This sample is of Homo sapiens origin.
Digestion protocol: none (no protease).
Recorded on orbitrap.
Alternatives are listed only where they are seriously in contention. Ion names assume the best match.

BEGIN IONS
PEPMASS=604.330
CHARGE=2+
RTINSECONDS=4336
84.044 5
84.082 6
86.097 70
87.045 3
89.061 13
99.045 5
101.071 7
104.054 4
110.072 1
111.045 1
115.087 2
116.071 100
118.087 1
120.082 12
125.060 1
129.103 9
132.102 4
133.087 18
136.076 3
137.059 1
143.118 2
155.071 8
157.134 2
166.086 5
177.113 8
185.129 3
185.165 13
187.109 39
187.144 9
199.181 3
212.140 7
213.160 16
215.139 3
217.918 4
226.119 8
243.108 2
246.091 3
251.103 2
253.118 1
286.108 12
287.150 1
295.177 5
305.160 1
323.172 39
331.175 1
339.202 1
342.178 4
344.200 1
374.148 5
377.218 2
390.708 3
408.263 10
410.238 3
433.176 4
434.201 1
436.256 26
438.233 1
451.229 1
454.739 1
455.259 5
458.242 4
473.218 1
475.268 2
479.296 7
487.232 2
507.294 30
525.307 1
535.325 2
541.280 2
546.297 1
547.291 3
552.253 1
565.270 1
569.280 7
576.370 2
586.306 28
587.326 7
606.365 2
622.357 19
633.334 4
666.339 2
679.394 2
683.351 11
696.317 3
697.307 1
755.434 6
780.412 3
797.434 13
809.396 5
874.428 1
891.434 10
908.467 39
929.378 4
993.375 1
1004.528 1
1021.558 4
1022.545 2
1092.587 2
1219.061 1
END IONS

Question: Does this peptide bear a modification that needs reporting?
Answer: No, there is none to report.

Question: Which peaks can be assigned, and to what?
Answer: Q-NH3 immonium (84.044) | L/I immonium (86.097) | Q immonium (101.071) | M immonium (104.054) | y1 (116.071) | int. IA-CO (157.134) | int. IA (185.129) | a2 (185.165) | y2 (187.109) | b2 (213.160) | int. QP (226.119) | int. NQ (243.108) | int. MN (246.091) | int. QPP (323.172) | int. PQI (339.202) | b3 (344.200) | int. MNQ (374.148) | y4-H2O (410.238) | int. PPQI (436.256) | int. QPPQ (451.229) | b4 (458.242) | int. LMNQ (487.232) | int. PPQIA (507.294) | y5 (525.307) | b5-NH3 (569.280) | b5 (586.306) | y6 (622.357) | b6-NH3 (666.339) | b6 (683.351) | b7 (780.412) | b8-NH3 (891.434) | b8 (908.467) | b9-NH3 (1004.528) | b9 (1021.558) | b10 (1092.587)

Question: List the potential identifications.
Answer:
1. VLMNQPPQIAP 0.99

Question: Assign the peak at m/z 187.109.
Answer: The ion y2 gives the peak at m/z 187.109; it corresponds to the last 2 residues (AP), charge 1+.

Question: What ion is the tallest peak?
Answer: m/z 116.071 is due to y1, that is, the last residue (P), charge 1+.